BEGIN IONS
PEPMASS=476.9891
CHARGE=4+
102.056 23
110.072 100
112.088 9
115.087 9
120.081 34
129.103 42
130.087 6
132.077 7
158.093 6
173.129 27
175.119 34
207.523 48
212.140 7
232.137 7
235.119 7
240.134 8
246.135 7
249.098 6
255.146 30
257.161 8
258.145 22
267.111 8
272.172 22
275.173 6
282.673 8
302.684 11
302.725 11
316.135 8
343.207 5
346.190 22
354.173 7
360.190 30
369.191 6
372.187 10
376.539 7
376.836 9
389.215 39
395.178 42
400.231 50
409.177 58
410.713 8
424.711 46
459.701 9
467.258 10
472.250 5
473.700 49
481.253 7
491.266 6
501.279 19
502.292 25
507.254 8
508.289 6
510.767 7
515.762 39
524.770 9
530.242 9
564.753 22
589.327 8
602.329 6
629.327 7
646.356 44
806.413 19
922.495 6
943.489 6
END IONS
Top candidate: RRS[+79.9663]AEHELSLGSLNQK
Certainty: high
Alternative assignments: none
Mods: phosphorylation on S3; Elemental formula: C75H130N27O29P; Intensity explained: 51%; From protein: Striatin Pro11 (ham-3, Q7SCF4); Position in protein: 415-430; Organism: Neurospora crassa; Measured neutral mass: 1903.927 Da; Order not fixed by the main ion series: R1-H6, S9-L10, Q15-K16
Matched peaks: 110.072 is immonium H, 409.177 is b(6)(2+), 473.700 is b(7)(2+), 424.711 is b(7)-H3PO4(2+), 646.356 is y(6), 129.103 is y(1)-H2O, 389.215 is y(3), 360.190 is b(6)-H3PO4(2+), 502.292 is y(4), 102.056 is immonium E, 258.145 is y(2)-NH3, 564.753 is b(9)-H2O(2+), 372.187 is y(3)-NH3, 112.088 is immonium R-NH3, 530.242 is b(8)(2+), 524.770 is b(9)-H3PO4(2+), 267.111 is int. EH, 316.135 is b(7)(3+), 589.327 is y(5), 257.161 is y(2)-H2O, 481.253 is b(8)-H3PO4(2+), 629.327 is y(6)-NH3, 275.173 is y(2), 249.098 is int. EH-H2O, 130.087 is y(1)-NH3

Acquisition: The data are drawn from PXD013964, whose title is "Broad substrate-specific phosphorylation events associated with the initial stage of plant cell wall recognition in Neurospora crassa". Species of origin: Neurospora crassa. Digest: trypsin. The measurements were made on Q Exactive.